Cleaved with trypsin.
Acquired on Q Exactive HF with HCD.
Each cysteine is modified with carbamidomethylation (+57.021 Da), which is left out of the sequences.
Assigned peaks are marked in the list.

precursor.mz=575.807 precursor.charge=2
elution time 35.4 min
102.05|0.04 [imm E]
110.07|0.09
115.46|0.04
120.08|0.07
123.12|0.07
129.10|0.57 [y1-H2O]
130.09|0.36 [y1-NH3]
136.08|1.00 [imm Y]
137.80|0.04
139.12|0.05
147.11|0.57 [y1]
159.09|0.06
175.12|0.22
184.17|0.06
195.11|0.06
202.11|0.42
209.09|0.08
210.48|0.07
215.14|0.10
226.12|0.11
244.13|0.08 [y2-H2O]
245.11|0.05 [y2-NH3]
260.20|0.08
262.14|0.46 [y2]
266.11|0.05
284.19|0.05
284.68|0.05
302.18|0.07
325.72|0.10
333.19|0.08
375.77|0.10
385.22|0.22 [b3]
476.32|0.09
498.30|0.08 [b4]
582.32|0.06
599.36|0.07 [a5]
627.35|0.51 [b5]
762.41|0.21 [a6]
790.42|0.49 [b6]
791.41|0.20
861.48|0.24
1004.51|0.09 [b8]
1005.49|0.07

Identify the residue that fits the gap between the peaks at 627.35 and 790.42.
They sit 163.07 apart, and that matches tyrosine (Y) (residue mass 163.06).

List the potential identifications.
1. RLDLEYVDK: 99%